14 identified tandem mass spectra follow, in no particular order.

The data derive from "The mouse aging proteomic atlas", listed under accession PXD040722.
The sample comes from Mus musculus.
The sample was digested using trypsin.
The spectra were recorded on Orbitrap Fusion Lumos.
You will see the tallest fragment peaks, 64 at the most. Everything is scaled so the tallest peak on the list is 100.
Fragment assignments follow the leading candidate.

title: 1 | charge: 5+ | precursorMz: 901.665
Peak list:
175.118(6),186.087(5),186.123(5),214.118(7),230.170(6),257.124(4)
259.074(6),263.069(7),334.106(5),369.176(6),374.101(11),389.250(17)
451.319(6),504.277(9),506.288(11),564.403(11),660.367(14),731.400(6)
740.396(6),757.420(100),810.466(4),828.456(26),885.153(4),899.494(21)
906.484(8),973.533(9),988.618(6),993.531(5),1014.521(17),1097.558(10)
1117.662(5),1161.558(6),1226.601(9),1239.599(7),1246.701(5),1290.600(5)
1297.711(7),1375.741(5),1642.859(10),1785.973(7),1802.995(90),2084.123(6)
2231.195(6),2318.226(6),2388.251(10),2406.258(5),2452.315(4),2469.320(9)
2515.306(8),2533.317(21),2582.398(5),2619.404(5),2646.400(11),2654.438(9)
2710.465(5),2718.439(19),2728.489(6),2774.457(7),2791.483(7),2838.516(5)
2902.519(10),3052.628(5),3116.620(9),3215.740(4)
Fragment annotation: 757.42: y7+ | 828.46: y8+ | 2533.32: b13+ | 899.49: y9+ | 389.25: y3+ | 1014.52: y10+ | 660.37: y6+ | 2646.40: b14+ | 1097.56: y11-CH4SO+ | 2388.25: b12-NH3+ | 2902.52: b17+ | 1226.60: y12-CH4SO+ | 2469.32: b13-CH4SO+ | 504.28: y4+ | 906.48: b15+++ | 2515.31: b13-H2O+ | 263.07: int(M[Oxidation]D) | 214.12: int(VN) | 2774.46: b16+ | 175.12: y1+ | 988.62: b3+ | 1161.56: y11+ | 2231.20: b10+ | 740.40: y7-NH3+ | 369.18: int(PGVD) | 2318.23: b11+ | 2084.12: b9+ | 1375.74: b6+ | 2582.40: b14-CH4SO+ | 1117.66: b4+ | 334.11: int(M[Oxidation]DA) | 1290.60: y12+ | 2710.47: b16-CH4SO+ | 1246.70: b5+ | 2838.52: b17-CH4SO+ | 186.09: int(GQ) | 186.12: y3-H2O++ | 257.12: int(AGQ)
Call: [TMTpro]-K[TMTpro]NHEEEM[Oxidation]K[TMTpro]EFSSQLAGQVNVEM[Oxidation]DAAPGVDLTR
Conf.: 99%
Other candidates: none in contention

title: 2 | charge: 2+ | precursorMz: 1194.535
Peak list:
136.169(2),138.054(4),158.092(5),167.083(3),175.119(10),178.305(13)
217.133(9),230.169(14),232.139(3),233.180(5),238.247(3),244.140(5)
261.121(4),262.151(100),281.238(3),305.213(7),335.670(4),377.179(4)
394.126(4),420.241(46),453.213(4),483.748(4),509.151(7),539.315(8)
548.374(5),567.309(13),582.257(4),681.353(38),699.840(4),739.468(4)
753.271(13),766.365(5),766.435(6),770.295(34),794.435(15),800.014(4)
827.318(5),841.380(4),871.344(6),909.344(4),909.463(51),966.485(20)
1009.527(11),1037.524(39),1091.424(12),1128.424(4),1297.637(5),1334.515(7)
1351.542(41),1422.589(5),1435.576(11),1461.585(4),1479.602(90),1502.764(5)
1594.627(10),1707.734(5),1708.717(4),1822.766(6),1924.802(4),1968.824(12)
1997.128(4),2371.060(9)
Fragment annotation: 262.15: y2+ | 1479.60: y13+ | 909.46: b5+ | 420.24: b1+ | 1351.54: y11+ | 1037.52: b7+ | 681.35: b3+ | 770.30: y6+ | 966.49: b6+ | 794.44: b4+ | 753.27: y6-NH3+ | 567.31: b2+ | 1091.42: y9+ | 1968.82: y17+ | 1009.53: a7+ | 175.12: y1+ | 1594.63: y14+ | 539.32: a2+ | 305.21: tag ion | 509.15: y4-NH3+ | 1334.52: y11-NH3+ | 871.34: y7+ | 1297.64: b9+ | 244.14: y2-H2O+ | 158.09: y1-NH3+ | 1422.59: y12+ | 1461.59: y13-H2O+ | 377.18: y3+ | 394.13: int(PFC[+45.9877]) | 582.26: int(PYGYT) | 261.12: int(PY)
Call: [+304.2071]-DFNLDGAPYGYTPFC[+45.9877]DSR
Conf.: 90%
Other candidates: none in contention

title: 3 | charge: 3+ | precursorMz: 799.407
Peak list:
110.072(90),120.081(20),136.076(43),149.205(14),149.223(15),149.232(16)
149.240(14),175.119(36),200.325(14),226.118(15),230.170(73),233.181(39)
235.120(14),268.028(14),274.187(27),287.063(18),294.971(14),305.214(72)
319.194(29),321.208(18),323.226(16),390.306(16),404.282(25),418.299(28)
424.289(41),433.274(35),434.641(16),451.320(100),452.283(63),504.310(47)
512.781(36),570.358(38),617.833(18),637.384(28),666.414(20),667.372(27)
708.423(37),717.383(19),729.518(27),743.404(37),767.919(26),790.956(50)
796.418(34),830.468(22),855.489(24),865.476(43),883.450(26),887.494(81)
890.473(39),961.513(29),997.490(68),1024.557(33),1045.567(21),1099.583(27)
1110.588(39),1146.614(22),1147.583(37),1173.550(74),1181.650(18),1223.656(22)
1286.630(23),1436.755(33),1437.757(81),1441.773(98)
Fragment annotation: 110.07: H immonium | 887.49: y8+ | 1173.55: y10+ | 305.21: tag ion | 997.49: b6+ | 504.31: b2+ | 136.08: Y immonium | 1110.59: b7+ | 175.12: y1+ | 512.78: y9++ | 433.27: b1+ | 796.42: b4+ | 1024.56: y9+ | 667.37: b3+ | 883.45: b5+ | 1286.63: y11+ | 830.47: y7+ | 1223.66: b8+ | 717.38: y6+
Call: [+304.2071]-QAYESNLIC[+45.9877]HGLQLEATR
Conf.: 90%
Other candidates: none in contention

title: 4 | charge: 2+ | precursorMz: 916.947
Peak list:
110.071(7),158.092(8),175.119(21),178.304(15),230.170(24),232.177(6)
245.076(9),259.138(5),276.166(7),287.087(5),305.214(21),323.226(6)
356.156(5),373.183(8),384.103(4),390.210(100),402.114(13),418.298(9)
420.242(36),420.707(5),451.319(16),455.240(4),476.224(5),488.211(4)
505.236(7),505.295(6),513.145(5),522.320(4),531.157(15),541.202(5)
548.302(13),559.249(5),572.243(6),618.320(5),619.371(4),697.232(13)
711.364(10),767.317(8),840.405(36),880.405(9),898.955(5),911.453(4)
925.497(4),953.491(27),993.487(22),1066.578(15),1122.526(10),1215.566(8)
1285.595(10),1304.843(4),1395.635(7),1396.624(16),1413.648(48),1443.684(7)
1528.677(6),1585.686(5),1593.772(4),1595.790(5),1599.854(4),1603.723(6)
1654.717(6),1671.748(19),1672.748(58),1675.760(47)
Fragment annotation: 390.21: y3+ | 1413.65: y11+ | 840.41: b4+ | 420.24: b1+ | 953.49: b5+ | 993.49: y8+ | 175.12: y1+ | 305.21: tag ion | 1396.62: y11-NH3+ | 1066.58: b6+ | 548.30: b2+ | 1122.53: y9+ | 1285.60: y10+ | 711.36: b3+ | 880.41: y7+ | 158.09: y1-NH3+ | 767.32: y6+ | 1215.57: b7+ | 373.18: y3-NH3+ | 1395.64: y11-H2O+ | 505.24: y4+ | 276.17: y2+ | 1443.68: b9+ | 618.32: y5+ | 259.14: y2-NH3+ | 488.21: y4-NH3+ | 925.50: a5+
Call: [+304.2071]-DQYELLC[+45.9877]LDNTR
Conf.: 90%
Other candidates: none in contention

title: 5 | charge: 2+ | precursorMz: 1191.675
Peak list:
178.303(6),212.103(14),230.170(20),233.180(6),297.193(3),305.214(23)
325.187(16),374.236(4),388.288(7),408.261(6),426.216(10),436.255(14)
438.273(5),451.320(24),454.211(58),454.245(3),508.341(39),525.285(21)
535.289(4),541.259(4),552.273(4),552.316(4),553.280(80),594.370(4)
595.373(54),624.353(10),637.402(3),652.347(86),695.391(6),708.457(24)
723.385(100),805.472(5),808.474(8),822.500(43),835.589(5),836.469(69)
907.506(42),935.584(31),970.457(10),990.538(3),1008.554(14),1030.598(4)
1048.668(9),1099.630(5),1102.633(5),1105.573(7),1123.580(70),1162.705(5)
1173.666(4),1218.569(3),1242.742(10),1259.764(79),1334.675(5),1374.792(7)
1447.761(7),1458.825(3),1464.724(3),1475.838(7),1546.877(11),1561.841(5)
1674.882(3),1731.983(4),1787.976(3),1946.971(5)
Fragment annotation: 723.39: b4+ | 652.35: b3+ | 553.28: b2+ | 1259.76: y9+ | 1123.58: b8+ | 836.47: b5+ | 454.21: b1+ | 595.37: y3+ | 822.50: y5+ | 907.51: b6+ | 508.34: y2+ | 935.58: y6+ | 708.46: y4+ | 451.32: y1+ | 305.21: tag ion | 525.29: a2+ | 325.19: int(PNI) | 212.10: int(PN) | 1008.55: b7+ | 1546.88: y12+ | 1242.74: y9-NH3+ | 426.22: a1+ | 624.35: a3+ | 1048.67: y7+ | 808.47: a5+ | 1447.76: b11+ | 1475.84: y11+ | 1105.57: b8-H2O+ | 1374.79: y10+ | 695.39: a4+ | 1162.71: y8+ | 1334.68: b10+ | 438.27: int(PNIL) | 805.47: y5-NH3+ | 552.32: int(PNILN) | 990.54: b7-H2O+ | 1787.98: b14+ | 1458.83: y11-NH3+ | 1674.88: b13+
Call: [+304.2071]-C[+45.9877]VVALATDPNILNLSGK[+304.2071]
Conf.: 90%
Other candidates: none in contention

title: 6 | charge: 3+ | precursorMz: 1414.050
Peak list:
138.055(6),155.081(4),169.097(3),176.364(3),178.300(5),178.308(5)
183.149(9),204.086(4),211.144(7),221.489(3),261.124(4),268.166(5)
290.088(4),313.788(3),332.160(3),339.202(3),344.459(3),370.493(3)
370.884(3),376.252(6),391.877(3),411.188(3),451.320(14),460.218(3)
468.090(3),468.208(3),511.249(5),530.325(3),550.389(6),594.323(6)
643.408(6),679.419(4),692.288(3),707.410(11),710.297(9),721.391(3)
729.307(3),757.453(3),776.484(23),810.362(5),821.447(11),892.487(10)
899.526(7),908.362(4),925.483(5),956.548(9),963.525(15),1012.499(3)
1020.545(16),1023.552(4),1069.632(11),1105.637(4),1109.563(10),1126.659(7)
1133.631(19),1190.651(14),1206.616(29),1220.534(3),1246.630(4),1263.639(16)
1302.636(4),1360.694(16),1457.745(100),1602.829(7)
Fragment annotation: 1457.75: y11+ | 1206.62: y8+ | 776.48: y4+ | 1133.63: b9+ | 1020.55: b8+ | 1263.64: y9+ | 1360.69: y10+ | 963.53: b7+ | 1190.65: b10+ | 451.32: y1+ | 707.41: b4+ | 1069.63: b9-CH4SO+ | 821.45: b5+ | 1109.56: y7+ | 892.49: b6+ | 956.55: b8-CH4SO+ | 183.15: int(PI-CO) | 1126.66: b10-CH4SO+ | 899.53: b7-CH4SO+ | 211.14: int(PI) | 376.25: b1+ | 594.32: b3+ | 550.39: y2+ | 643.41: b4-CH4SO+ | 268.17: int(IGP) | 511.25: int(PAVAGD) | 925.48: y5+ | 1105.64: a9+ | 155.08: int(GP) | 261.12: int(YP) | 757.45: b5-CH4SO+ | 468.21: int(PSDPA) | 411.19: int(PPSE) | 169.10: int(PA) | 339.20: int(PAVA) | 530.33: b3-CH4SO+
Call: [+304.2071]-AM[+15.9949]AINAAGIGPPSEPSDPAVAGDPIYPPGPPSC[+45.9877]PEVK[+304.2071]
Conf.: 90%
Other candidates: none in contention

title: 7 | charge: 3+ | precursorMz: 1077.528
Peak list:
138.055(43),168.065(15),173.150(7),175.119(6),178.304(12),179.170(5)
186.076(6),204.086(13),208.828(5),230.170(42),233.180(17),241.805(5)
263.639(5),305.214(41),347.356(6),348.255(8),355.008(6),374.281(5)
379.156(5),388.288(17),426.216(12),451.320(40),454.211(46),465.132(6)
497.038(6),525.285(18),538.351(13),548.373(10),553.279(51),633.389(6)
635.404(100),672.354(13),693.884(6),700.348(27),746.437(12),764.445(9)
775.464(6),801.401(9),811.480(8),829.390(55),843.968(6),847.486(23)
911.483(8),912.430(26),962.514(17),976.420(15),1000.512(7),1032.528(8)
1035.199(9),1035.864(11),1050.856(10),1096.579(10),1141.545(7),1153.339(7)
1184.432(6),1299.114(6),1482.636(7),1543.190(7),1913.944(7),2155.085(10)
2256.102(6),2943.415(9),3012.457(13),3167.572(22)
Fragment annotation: 635.40: y3+ | 829.39: b4+ | 553.28: b2+ | 454.21: b1+ | 305.21: tag ion | 451.32: y1+ | 700.35: b3+ | 912.43: b5-CH4SO+ | 847.49: y5-CH4SO+ | 525.29: a2+ | 962.51: y6-CH4SO+ | 976.42: b5+ | 672.35: a3+ | 538.35: y2+ | 426.22: a1+ | 746.44: y4-H2O+ | 801.40: a4+ | 764.45: y4+ | 911.48: y5+ | 1913.94: b11-CH4SO+ | 2256.10: b14-CH4SO+ | 775.46: int(NDK[+304.2071]L)
Call: [+304.2071]-C[+45.9877]VFEM[+15.9949]PNENDK[+304.2071]LNDM[+15.9949]EPSK[+304.2071]
Conf.: 90%
Other candidates: none in contention

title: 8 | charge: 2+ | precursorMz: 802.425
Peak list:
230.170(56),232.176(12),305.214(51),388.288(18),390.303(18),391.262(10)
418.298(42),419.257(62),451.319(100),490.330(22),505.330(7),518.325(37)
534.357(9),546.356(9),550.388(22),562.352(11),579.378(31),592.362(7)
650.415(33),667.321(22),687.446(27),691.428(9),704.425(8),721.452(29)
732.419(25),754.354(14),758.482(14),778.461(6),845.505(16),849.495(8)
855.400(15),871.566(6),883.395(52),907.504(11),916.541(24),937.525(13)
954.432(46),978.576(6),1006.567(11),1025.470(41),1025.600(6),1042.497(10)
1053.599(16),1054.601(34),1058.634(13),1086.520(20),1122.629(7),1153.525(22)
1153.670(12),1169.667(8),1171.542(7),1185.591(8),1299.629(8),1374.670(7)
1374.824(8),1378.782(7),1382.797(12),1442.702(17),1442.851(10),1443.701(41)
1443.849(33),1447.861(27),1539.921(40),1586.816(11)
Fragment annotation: 451.32: y1+ | 419.26: b1+ | 883.40: b5+ | 305.21: tag ion | 954.43: b6+ | 1025.47: b7+ | 518.33: b2+ | 650.42: y3+ | 579.38: y2+ | 721.45: y4+ | 1153.53: b8+ | 667.32: b3+ | 490.33: a2+ | 1086.52: y7+ | 855.40: a5+ | 754.35: b4+ | 937.53: y6+ | 562.35: y2-NH3+ | 391.26: a1+ | 704.43: y4-NH3+ | 1185.59: y8+
Call: [+304.2071]-NVC[+45.9877]SEAAQK[+304.2071]
Conf.: 90%
Other candidates: none in contention

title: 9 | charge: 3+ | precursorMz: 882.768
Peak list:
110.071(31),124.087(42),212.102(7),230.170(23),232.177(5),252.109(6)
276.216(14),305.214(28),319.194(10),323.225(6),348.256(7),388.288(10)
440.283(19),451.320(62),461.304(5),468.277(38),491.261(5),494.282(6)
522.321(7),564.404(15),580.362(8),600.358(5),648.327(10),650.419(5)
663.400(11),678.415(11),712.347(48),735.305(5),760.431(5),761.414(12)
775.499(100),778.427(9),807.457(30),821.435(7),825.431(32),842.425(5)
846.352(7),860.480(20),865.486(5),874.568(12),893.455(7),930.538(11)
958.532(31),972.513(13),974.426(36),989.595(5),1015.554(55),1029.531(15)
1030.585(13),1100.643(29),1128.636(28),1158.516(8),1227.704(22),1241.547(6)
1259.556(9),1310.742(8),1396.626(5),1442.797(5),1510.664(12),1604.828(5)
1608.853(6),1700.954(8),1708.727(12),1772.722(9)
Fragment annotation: 775.50: y4+ | 451.32: y1+ | 712.35: b3+ | 468.28: b1+ | 974.43: b5+ | 825.43: b4+ | 110.07: H immonium | 305.21: tag ion | 440.28: a1+ | 564.40: y2+ | 1708.73: b12-CH4SO+ | 874.57: y5+ | 1510.66: b10+ | 1259.56: b8+ | 1772.72: b12+ | 1158.52: b7+ | 212.10: int(PN) | 1241.55: b8-H2O+ | 252.11: int(HN) | 1396.63: b9+ | 989.60: y6+
Call: [+304.2071]-YEDIC[+45.9877]PSTHNM[+15.9949]DVPNIK[+304.2071]
Conf.: 90%
Other candidates: none in contention

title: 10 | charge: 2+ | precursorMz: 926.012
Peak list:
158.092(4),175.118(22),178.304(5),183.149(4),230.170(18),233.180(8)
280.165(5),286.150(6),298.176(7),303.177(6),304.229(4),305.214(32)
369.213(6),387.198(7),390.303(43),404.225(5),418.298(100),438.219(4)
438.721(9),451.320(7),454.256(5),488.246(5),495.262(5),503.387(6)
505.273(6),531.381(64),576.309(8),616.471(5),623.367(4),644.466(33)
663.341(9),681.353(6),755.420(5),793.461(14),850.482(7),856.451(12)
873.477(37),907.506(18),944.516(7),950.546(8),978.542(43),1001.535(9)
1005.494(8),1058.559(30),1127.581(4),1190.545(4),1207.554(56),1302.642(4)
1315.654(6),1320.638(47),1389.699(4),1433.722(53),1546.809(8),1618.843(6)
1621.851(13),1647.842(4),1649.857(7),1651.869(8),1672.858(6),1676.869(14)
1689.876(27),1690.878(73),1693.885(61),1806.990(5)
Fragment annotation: 418.30: b1+ | 531.38: b2+ | 1207.55: y12+ | 1433.72: y14+ | 1320.64: y13+ | 978.54: b7+ | 390.30: a1+ | 873.48: y8+ | 644.47: b3+ | 305.21: tag ion | 1058.56: y11+ | 175.12: y1+ | 907.51: b6+ | 793.46: b4+ | 856.45: y8-NH3+ | 663.34: y6+ | 1001.54: y10+ | 576.31: y5+ | 950.55: a7+ | 298.18: int(PLS) | 944.52: y9+ | 387.20: y3-NH3+ | 850.48: b5+ | 503.39: a2+ | 286.15: y2-NH3+ | 303.18: y2+ | 369.21: int(APLS) | 505.27: y4+ | 404.23: y3+ | 280.17: int(PLS-H2O) | 488.25: y4-NH3+ | 616.47: a3+ | 158.09: y1-NH3+
Call: [+304.2071]-LLLC[+45.9877]GGAPLSATTQR
Conf.: 90%
Other candidates: none in contention

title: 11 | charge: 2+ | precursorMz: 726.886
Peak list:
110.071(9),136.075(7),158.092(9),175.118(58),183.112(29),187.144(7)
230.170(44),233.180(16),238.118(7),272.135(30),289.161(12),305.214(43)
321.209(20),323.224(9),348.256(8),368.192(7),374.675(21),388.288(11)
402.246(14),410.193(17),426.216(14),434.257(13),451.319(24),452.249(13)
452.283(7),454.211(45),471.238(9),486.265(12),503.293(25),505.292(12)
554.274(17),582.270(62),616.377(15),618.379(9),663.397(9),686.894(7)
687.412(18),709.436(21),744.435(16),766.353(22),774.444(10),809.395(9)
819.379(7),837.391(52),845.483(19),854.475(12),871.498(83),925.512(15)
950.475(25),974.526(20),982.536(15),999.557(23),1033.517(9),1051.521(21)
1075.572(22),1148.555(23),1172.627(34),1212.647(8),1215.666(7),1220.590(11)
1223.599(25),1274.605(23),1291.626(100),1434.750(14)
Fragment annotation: 871.50: y8+ | 582.27: b2+ | 175.12: y1+ | 837.39: b5+ | 454.21: b1+ | 305.21: tag ion | 272.14: y2-NH3+ | 950.48: b6+ | 503.29: y4+ | 999.56: y9+ | 766.35: b4+ | 1051.52: b7+ | 687.41: y6+ | 554.27: a2+ | 616.38: y5+ | 982.54: y9-NH3+ | 426.22: a1+ | 402.25: y3+ | 486.27: y4-NH3+ | 854.48: y8-NH3+ | 289.16: y2+ | 774.44: y7+ | 1033.52: b7-H2O+ | 158.09: y1-NH3+ | 809.40: a5+ | 819.38: b5-H2O+
Call: [+304.2071]-C[+45.9877]QPSAITLNR
Conf.: 90%
Other candidates: none in contention

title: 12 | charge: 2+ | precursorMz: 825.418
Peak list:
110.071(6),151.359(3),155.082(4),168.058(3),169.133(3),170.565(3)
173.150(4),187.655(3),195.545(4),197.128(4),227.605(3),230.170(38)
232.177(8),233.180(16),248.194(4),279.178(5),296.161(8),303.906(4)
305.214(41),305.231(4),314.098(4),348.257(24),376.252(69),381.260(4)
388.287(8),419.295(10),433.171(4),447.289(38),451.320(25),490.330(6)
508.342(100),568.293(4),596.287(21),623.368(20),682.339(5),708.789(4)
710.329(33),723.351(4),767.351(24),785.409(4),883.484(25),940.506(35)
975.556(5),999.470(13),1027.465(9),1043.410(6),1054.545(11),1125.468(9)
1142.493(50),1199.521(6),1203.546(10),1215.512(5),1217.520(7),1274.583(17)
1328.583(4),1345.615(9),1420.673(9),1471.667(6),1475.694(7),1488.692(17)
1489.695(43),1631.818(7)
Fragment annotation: 508.34: y2+ | 376.25: b1+ | 1142.49: b8+ | 305.21: tag ion | 447.29: b2+ | 940.51: y6+ | 710.33: b4+ | 883.48: y5+ | 451.32: y1+ | 767.35: b5+ | 348.26: a1+ | 596.29: b3+ | 623.37: y3+ | 1274.58: y9+ | 999.47: a7+ | 1054.55: y7+ | 419.30: a2+ | 1203.55: y8+ | 1125.47: b8-NH3+ | 1027.47: b7+ | 490.33: y2-H2O+ | 1199.52: b9+ | 568.29: a3+ | 433.17: int(GPYD) | 155.08: int(GP)
Call: [+304.2071]-AAC[+45.9877]NGPYDGK[+304.2071]
Conf.: 90%
Other candidates: none in contention

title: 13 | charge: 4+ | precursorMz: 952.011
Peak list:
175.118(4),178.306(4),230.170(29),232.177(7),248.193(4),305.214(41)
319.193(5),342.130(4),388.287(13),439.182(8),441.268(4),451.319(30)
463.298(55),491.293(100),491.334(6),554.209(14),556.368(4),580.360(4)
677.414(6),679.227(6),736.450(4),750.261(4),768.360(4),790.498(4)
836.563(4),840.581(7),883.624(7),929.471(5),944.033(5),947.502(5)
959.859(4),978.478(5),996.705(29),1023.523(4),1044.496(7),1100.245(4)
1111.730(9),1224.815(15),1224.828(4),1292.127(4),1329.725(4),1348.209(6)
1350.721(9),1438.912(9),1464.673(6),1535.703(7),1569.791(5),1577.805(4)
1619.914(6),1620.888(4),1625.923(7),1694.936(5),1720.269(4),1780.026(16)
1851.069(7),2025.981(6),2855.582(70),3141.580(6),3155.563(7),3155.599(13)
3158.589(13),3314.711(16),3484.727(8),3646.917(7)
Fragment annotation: 491.29: b1+ | 463.30: a1+ | 305.21: tag ion | 451.32: y1+ | 996.71: y3+ | 3314.71: y21+ | 1780.03: y10+ | 1224.82: y5+ | 554.21: int(PPEDD) | 1438.91: y7+ | 1111.73: y4+ | 439.18: int(PPED) | 883.62: y2+ | 1044.50: b6+ | 1851.07: y11+ | 2025.98: b12+ | 929.47: b5+ | 947.50: parent-H2O++++ | 342.13: int(PED) | 556.37: y4++
Call: [+304.2071]-WPPEDDVC[+45.9877]K[+304.2071]TEAPEDVDLDLK[+304.2071]K[+304.2071]
Conf.: 90%
Other candidates: none in contention

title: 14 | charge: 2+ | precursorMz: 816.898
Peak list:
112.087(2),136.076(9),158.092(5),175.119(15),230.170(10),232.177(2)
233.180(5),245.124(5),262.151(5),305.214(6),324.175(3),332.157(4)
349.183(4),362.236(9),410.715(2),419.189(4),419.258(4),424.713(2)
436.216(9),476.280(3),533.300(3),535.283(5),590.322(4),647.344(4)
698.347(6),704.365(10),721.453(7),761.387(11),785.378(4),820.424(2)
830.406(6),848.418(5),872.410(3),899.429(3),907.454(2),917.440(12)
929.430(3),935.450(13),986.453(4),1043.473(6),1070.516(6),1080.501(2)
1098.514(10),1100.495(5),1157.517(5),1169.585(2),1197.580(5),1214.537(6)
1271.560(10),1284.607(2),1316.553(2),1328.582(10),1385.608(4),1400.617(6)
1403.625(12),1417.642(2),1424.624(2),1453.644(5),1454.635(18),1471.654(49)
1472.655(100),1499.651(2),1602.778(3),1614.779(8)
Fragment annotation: 175.12: y1+ | 935.45: b10+ | 917.44: b10-H2O+ | 761.39: b8+ | 1098.51: b11+ | 1271.56: y15+ | 704.37: b7+ | 136.08: Y immonium | 436.22: y4+ | 362.24: b1+ | 698.35: y6+ | 1214.54: y14+ | 305.21: tag ion | 1070.52: a11+ | 830.41: b9-H2O+ | 1043.47: y11+ | 1100.50: y12+ | 245.12: y2-NH3+ | 848.42: b9+ | 535.28: y5+ | 1197.58: b12+ | 158.09: y1-NH3+ | 262.15: y2+ | 1157.52: y13+ | 419.19: y4-NH3+ | 590.32: b5+ | 647.34: b6+ | 349.18: y3+ | 785.38: y7+ | 419.26: b2+ | 986.45: y10+ | 332.16: y3-NH3+ | 476.28: b3+ | 929.43: y9+ | 533.30: b4+ | 872.41: y8+ | 907.45: a10+ | 1080.50: b11-H2O+ | 112.09: R-NH3 immonium | 1169.59: a12+ | 1284.61: b13+ | 820.42: a9+
Call: [TMTpro]-GGGGGGGGSSYVSSSR
Conf.: 99%
Other candidates: none in contention